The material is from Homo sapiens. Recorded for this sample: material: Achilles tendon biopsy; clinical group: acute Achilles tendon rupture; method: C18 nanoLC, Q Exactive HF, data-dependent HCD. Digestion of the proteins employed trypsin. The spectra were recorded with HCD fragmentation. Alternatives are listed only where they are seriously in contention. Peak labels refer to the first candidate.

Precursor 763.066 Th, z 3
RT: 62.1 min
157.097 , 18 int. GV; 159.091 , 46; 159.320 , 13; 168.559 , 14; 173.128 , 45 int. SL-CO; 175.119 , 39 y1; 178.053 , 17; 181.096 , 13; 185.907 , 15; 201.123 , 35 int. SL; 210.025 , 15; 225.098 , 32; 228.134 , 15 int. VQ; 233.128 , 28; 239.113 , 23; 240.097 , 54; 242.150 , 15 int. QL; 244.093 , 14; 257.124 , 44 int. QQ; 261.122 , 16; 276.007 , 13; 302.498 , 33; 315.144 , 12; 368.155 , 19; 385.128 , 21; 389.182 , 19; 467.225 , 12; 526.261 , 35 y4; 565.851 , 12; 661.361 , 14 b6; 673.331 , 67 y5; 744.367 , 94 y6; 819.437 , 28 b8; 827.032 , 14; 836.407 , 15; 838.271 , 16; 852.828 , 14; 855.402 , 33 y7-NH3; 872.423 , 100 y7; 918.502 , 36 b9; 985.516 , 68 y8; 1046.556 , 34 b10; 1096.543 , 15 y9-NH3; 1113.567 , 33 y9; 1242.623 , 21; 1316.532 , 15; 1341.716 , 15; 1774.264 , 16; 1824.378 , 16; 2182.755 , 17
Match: KFANSLTGVQQQLQAFSTYR
Match confidence: confident
Modifications: none; Elemental formula: C102H159N29O31; Theoretical neutral mass: 2286.1757 Da; Bond coverage: 11 of 19; Source protein: Spectrin beta chain, erythrocytic (SPTB, P11277); Protein's organism: Homo sapiens; Order not fixed by the main ion series: K1-L6, T7-G8, S17-Y19